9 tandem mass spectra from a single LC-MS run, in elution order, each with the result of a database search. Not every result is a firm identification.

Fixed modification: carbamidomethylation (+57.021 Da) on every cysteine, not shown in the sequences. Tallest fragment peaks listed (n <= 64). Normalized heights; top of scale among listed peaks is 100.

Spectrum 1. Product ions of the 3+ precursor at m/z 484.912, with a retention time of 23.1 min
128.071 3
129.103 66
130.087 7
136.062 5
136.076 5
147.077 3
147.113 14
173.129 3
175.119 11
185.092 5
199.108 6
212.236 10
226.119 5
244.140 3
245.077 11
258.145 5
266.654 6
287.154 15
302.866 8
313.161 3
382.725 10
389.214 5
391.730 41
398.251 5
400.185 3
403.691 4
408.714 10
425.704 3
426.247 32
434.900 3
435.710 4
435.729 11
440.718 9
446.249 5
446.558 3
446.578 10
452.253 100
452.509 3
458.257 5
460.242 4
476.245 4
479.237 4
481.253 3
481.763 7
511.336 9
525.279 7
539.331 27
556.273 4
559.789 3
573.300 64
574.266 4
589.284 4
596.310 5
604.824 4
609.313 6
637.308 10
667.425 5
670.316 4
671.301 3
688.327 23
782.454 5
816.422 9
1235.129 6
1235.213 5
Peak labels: 147.113 y1, 389.214 y3, 476.245 y4, 573.300 y5, 287.154 y5++, 688.327 y6, 816.422 y7, 408.714 y7++, 244.140 b2, 637.308 b5, 440.718 b7++, 129.103 y1-H2O, 130.087 y1-NH3, 258.145 y2-NH3, 556.273 y5-NH3, 670.316 y6-H2O, 671.301 y6-NH3, 313.161 b3-H3PO4, 426.247 b4-H3PO4, 539.331 b5-H3PO4, 667.425 b6-H3PO4, 782.454 b7-H3PO4, 391.730 b7-H3PO4++, 604.824 b11-H3PO4++, 609.313 a5, 452.253 p-H3PO4+++, 479.237 p-NH3+++, 185.092 internal PS
Matches:
* RSS[Phospho]IIKDPSNQK | strong
* RS[Phospho]SIIKDPSNQK | very weak
PTMs: phosphorylation on S3
Organism: Homo sapiens
Measured neutral mass: 1451.714 Da

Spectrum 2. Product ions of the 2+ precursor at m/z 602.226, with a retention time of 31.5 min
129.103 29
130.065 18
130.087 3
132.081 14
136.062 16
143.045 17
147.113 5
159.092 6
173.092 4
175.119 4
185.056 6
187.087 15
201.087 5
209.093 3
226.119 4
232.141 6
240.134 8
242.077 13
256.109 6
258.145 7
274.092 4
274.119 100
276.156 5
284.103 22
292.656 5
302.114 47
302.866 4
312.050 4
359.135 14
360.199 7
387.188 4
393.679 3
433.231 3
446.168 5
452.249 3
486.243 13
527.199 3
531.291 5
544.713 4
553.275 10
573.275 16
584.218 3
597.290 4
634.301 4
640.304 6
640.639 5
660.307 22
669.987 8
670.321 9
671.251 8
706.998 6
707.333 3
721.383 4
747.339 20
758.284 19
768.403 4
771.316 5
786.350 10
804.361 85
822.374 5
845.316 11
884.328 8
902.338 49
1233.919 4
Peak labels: 175.119 y1, 232.141 y2, 360.199 y3, 527.199 y4, 584.218 y5, 671.251 y6, 758.284 y7, 845.316 y8, 902.338 y9, 544.713 y10++, 302.114 b2, 359.135 b3, 446.168 b4, 486.243 y5-H3PO4, 573.275 y6-H3PO4, 660.307 y7-H3PO4, 747.339 y8-H3PO4, 804.361 y9-H3PO4, 884.328 y9-H2O, 284.103 b2-H2O, 274.119 a2, 159.092 immonium W
Matches:
* DWGSSSGS[Phospho]QGR | very strong
PTMs: phosphorylation on S8
Organism: Homo sapiens
Measured neutral mass: 1202.437 Da

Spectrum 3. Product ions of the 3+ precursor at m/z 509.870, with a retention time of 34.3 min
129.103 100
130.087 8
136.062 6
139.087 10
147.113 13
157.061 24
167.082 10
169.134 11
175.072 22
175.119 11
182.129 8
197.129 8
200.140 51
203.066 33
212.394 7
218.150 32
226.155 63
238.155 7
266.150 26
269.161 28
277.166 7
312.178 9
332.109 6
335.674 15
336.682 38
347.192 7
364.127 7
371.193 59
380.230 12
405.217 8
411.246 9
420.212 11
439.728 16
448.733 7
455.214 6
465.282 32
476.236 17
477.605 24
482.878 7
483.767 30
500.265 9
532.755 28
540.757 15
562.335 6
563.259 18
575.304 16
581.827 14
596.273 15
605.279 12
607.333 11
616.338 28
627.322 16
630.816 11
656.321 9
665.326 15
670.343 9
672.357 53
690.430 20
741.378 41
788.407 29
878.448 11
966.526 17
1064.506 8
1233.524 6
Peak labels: 175.119 y1, 312.178 y2, 411.246 y3, 627.322 y5, 203.066 b2, 332.109 b3, 405.217 y7-H3PO4++, 448.733 y8-H3PO4++, 175.072 a2
Matches:
* SDESDSS[Phospho]LSEVHR | moderate
* SDESDS[Phospho]SLSEVHR | very weak
Organism: Homo sapiens
Measured neutral mass: 1526.588 Da

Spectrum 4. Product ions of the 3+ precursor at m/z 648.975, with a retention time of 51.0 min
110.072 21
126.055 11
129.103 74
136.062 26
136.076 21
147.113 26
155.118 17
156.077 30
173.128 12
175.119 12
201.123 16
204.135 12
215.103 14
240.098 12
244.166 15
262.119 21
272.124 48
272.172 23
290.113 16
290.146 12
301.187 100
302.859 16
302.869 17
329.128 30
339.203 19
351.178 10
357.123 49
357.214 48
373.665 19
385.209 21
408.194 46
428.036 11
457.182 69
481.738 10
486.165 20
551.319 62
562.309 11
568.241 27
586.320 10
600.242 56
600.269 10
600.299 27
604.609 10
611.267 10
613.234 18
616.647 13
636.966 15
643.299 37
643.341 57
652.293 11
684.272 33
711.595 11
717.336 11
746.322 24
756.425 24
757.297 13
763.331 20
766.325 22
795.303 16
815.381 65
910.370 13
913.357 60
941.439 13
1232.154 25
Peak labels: 147.113 y1, 204.135 y2, 301.187 y3, 586.320 y6, 643.341 y7, 756.425 y8, 351.178 b3, 766.325 b14++, 129.103 y1-H2O, 562.309 b5-H3PO4, 481.738 b9-H3PO4++, 717.336 b14-H3PO4++, 643.299 p-NH3+++, 272.124 internal PSS, 110.072 immonium H
Matches:
* VNHKT[Phospho]PSSEELGGDIPGK | moderate
* VNHKTPS[Phospho]SEELGGDIPGK | very weak
* VNHKTPSS[Phospho]EELGGDIPGK | very weak
Organism: Homo sapiens
Measured neutral mass: 1943.903 Da

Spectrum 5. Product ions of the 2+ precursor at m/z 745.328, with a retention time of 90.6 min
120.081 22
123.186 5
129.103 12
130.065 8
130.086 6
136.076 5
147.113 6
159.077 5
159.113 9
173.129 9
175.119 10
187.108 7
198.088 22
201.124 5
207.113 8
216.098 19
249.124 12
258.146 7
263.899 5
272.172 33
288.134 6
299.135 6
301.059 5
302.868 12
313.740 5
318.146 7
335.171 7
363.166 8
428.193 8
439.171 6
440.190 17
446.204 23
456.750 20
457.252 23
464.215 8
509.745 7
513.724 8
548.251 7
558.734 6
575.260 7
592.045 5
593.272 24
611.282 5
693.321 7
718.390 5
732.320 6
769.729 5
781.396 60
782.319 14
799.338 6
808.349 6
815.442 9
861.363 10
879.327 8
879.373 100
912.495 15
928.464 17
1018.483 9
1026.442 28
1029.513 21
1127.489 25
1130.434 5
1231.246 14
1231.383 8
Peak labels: 175.119 y1, 272.172 y2, 439.171 y3, 782.319 y6, 879.373 y7, 440.190 y7++, 1026.442 y8, 513.724 y8++, 1127.489 y9, 216.098 b3, 363.166 b4, 464.215 b5, 611.282 b6, 781.396 y7-H3PO4, 861.363 y7-H2O, 928.464 y8-H3PO4, 1029.513 y9-H3PO4, 198.088 b3-H2O, 446.204 b5-H2O, 593.272 b6-H2O, 335.171 a4, 159.077 internal SA, 249.124 internal FT, 120.081 immonium F
Matches:
* GSAFTFPSQQS[Phospho]PR | very strong
PTMs: phosphorylation on S11
Organism: Homo sapiens
Measured neutral mass: 1488.641 Da

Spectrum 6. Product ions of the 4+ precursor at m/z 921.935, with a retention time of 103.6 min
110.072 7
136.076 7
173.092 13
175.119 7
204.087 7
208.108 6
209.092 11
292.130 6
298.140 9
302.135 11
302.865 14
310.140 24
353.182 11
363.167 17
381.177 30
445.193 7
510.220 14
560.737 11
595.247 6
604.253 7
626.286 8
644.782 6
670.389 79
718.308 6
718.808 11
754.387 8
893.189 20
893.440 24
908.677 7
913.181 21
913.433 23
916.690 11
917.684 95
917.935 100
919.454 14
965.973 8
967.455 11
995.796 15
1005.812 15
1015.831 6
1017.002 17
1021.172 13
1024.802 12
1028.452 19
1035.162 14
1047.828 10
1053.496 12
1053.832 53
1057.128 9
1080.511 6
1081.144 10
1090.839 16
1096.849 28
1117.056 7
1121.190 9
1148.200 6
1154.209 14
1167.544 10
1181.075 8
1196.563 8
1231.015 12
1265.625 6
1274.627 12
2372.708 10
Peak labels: 175.119 y1, 670.389 y6, 1080.511 y10, 1167.544 y11, 965.973 y18++, 1181.075 y22++, 1053.496 y31+++, 1265.625 y24-NH3++, 208.108 b2-H2O, 209.092 b2-NH3, 310.140 b3-NH3, 381.177 b4-NH3, 510.220 b5-NH3, 560.737 b12-H2O++, 604.253 b13-H2O++, 718.308 b15-H2O++, 718.808 b15-NH3++, 917.684 p-NH3++++, 302.135 internal TAE, 110.072 immonium H, 917.935 p-NH3++++ isotope
Matches:
* QPTAEGSGSDAHSVESLTAQNLSLHSGTAT[Phospho]PPLTSR | weak
* QPTAEGSGSDAHSVESLTAQNLSLHSGT[Phospho]ATPPLTSR | very weak
Measured neutral mass: 3683.711 Da

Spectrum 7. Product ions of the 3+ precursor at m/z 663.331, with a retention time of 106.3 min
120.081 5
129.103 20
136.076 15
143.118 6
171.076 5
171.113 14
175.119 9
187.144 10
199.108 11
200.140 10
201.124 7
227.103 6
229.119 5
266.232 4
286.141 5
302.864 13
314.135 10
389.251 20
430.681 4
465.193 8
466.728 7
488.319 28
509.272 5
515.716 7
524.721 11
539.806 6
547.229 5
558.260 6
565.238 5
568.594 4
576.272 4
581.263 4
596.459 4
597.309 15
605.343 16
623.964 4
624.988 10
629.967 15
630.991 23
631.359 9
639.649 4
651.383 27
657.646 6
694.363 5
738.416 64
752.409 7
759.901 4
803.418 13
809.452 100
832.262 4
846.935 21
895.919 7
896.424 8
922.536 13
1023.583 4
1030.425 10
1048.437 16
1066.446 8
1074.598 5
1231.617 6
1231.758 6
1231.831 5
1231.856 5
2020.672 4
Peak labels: 175.119 y1, 389.251 y3, 488.319 y4, 651.383 y5, 738.416 y6, 809.452 y7, 922.536 y8, 1023.583 y9, 639.649 y17+++, 200.140 b2, 565.238 b5, 1066.446 b10, 547.229 b5-H2O, 430.681 b8-H2O++, 1048.437 b10-H2O, 524.721 b10-H2O++, 581.263 b11-H2O++, 171.113 internal PT-CO, 199.108 internal PT, 201.124 internal VT, 227.103 internal PE, 314.135 internal PES, 136.076 immonium Y
Matches:
* AKS[Phospho]PTPESSTIASYVTLR | strong
* AKSPT[Phospho]PESSTIASYVTLR | very weak
PTMs: phosphorylation on S3
Organism: Homo sapiens
Measured neutral mass: 1986.971 Da

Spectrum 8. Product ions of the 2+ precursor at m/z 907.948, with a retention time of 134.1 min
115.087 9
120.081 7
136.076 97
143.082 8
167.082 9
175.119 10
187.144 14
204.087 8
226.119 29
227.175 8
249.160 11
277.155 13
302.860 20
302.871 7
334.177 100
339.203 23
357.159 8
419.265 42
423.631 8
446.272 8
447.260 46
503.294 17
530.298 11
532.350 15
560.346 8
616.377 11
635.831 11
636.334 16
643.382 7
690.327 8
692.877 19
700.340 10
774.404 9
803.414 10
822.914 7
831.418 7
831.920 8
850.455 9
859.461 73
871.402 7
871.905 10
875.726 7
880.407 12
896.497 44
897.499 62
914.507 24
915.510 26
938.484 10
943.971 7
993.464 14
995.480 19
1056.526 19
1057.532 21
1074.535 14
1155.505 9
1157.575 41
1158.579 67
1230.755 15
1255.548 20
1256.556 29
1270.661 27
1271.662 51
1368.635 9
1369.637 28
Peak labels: 175.119 y1, 446.272 y4, 503.294 y5, 616.377 y6, 914.507 y9, 1074.535 y10, 1255.548 y11, 1368.635 y12, 334.177 b3, 447.260 b4, 560.346 b5, 896.497 y9-H2O, 1056.526 y10-H2O, 1157.575 y11-H3PO4, 1270.661 y12-H3PO4, 635.831 y12-H3PO4++, 643.382 b6-H3PO4, 803.414 b7-H3PO4, 419.265 a4, 532.350 a5, 227.175 internal IL, 249.160 internal YI-CO, 277.155 internal YI, 136.076 immonium Y, 636.334 y12-H3PO4++ isotope, 915.510 y9 isotope, 1057.532 y10-H2O isotope, 1256.556 y11 isotope
Matches:
* LGYILT[Phospho]CPSNLGTGLR | strong
* LGYILTCPS[Phospho]NLGTGLR | very weak
PTMs: phosphorylation on T6
Measured neutral mass: 1813.881 Da

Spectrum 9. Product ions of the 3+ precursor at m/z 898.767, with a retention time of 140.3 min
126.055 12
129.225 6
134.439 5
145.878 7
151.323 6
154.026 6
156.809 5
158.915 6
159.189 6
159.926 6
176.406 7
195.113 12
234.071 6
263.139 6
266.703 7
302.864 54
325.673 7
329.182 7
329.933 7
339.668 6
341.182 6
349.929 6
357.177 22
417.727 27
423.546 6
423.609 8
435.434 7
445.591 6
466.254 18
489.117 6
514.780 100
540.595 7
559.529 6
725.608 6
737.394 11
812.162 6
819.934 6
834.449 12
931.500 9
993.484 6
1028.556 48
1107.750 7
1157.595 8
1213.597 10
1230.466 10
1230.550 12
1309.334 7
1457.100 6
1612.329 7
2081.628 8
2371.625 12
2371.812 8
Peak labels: 737.394 y7, 834.449 y8, 417.727 y8++, 931.500 y9, 466.254 y9++, 1028.556 y10, 514.780 y10++, 1157.595 y11, 357.177 b4-H3PO4, 195.113 internal PP
Matches:
* S[Phospho]SSLPGTACLEQLLEPPPPPAEPAR | weak
* SSS[Phospho]LPGTACLEQLLEPPPPPAEPAR | very weak
* SS[Phospho]SLPGTACLEQLLEPPPPPAEPAR | very weak
* SSSLPGT[Phospho]ACLEQLLEPPPPPAEPAR | very weak
Organism: Homo sapiens
Measured neutral mass: 2693.279 Da

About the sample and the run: Taxonomy: Homo sapiens. Recorded for this sample: material: brain tissue, entorhinal cortex; clinical group: Alzheimer's disease (Braak stage III-IV); extract: Fe(III)-IMAC phosphopeptide enrichment. Enzymatic digestion was performed using trypsin. The instrument was Q Exactive HF, and the fragmentation method was HCD.